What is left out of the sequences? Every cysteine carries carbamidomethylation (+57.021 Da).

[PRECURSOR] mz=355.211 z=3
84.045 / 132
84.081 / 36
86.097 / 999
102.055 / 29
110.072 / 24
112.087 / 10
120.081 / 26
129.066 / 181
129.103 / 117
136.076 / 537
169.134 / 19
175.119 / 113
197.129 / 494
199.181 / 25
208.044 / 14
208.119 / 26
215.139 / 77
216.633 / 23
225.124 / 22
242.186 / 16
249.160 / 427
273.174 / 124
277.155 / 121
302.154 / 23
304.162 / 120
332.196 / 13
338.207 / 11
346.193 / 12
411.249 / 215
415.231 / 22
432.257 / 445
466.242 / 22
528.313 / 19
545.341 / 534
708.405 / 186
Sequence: EILYLKER
Reliability: near certain, 99%
Modifications: none | Formula: C49H82N12O14 | Monoisotopic mass: 1062.6073 Da | Bond coverage: 6 of 7
Peak assignments: 84.045 (immonium E-H2O), 84.081 (immonium K-NH3), 86.097 (immonium L/I), 102.055 (a(1)), 112.087 (immonium R-NH3), 136.076 (immonium Y), 175.119 (y(1)), 208.119 (y(3)-NH3++), 215.139 (a(2)), 216.633 (y(3)++), 225.124 (b(2)-H2O), 242.186 (LK internal), 249.160 (LY-CO internal), 273.174 (y(4)++), 277.155 (LY internal), 304.162 (y(2)), 338.207 (b(3)-H2O), 346.193 (y(5)-NH3++), 411.249 (y(6)++), 415.231 (y(3)-NH3), 432.257 (y(3)), 528.313 (y(4)-NH3), 545.341 (y(4)), 708.405 (y(5))

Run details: Source organism: Burkholderia sp. H5.7(2011). Sample details: strain: SRS-46; genome: SAMN08567954; material: cells; treatment: untreated (no uranium); dose: 0 µM uranium; time: 1 day; medium: 4 M medium with 0.04% yeast extract. Enzyme: trypsin. MS/MS acquired on Q Exactive.